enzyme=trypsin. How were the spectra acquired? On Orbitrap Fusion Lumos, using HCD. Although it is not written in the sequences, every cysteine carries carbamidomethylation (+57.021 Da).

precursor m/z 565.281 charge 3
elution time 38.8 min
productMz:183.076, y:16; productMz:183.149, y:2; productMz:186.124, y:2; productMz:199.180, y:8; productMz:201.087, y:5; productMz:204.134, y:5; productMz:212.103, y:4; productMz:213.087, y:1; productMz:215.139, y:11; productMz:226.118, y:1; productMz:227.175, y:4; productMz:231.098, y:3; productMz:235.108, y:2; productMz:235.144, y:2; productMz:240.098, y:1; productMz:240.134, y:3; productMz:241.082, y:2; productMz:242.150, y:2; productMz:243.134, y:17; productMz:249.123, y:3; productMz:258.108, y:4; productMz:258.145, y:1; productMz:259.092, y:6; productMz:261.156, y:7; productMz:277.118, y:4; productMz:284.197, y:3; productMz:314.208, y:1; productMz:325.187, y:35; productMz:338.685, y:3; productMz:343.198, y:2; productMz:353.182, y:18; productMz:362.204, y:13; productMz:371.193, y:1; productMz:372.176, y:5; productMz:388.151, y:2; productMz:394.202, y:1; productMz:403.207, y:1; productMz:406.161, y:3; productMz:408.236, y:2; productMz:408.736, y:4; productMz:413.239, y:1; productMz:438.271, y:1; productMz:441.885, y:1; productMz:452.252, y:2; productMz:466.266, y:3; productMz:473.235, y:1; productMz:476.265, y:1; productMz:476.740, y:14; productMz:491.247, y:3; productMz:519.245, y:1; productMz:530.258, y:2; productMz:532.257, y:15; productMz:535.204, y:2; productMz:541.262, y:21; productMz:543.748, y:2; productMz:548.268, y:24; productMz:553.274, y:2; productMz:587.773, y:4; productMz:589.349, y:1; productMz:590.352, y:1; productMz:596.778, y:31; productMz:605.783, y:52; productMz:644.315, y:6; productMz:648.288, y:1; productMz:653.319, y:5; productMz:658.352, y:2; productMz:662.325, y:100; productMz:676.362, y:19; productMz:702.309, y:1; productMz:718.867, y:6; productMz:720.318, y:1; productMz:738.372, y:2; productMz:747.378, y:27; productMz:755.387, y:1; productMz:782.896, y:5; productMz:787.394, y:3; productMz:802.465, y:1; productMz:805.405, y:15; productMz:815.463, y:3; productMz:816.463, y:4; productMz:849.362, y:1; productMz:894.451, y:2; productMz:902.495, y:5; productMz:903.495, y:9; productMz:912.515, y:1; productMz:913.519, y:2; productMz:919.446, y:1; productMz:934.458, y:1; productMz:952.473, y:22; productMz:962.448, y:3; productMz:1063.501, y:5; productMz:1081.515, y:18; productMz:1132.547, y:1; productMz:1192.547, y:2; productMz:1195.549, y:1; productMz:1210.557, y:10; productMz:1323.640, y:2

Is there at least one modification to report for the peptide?
No, there is none to report.

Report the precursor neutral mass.
Neutral mass: 1692.821 Da; formula: (m/z − 1.00728) × 3.

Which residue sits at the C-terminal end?
Lysine (K).

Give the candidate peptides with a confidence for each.
EAGLLEEFEKGETGGK
P(correct): 0.99
Runners-up: none

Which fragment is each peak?
204.134 is y2, 261.156 is y3, 362.204 is y4, 491.247 is y5, 548.268 is y6, 676.362 is y7, 338.685 is y7++, 805.405 is y8, 403.207 is y8++, 952.473 is y9, 476.740 is y9++, 1081.515 is y10, 541.262 is y10++, 1210.557 is y11, 605.783 is y11++, 1323.640 is y12, 662.325 is y12++, 718.867 is y13++, 747.378 is y14++, 782.896 is y15++, 201.087 is b2, 258.108 is b3, 371.193 is b4, 186.124 is y2-H2O, 473.235 is y5-H2O, 530.258 is y6-H2O, 658.352 is y7-H2O, 787.394 is y8-H2O, 394.202 is y8-H2O++, 934.458 is y9-H2O, 1063.501 is y10-H2O, 532.257 is y10-H2O++, 1192.547 is y11-H2O, 596.778 is y11-H2O++, 653.319 is y12-H2O++, 738.372 is y14-H2O++, 183.076 is b2-H2O, 240.098 is b3-H2O, 353.182 is b4-H2O, 466.266 is b5-H2O, 343.198 is a4, 199.180 is internal-LL-CO, 213.087 is internal-ET-H2O, 215.139 is internal-LE-CO, 227.175 is internal-LL, 231.098 is internal-ET, 240.134 is internal-EK-H2O, 241.082 is internal-EE-H2O, 242.150 is internal-AGL, 243.134 is internal-LE, 249.123 is internal-EF-CO, 258.145 is internal-EK, 259.092 is internal-EE, 277.118 is internal-EF, 284.197 is internal-GLL, 372.176 is internal-LEE, 388.151 is internal-EEF-H2O, 406.161 is internal-EEF, 413.239 is internal-GLLE, 519.245 is internal-LEEF, 535.204 is internal-EEFE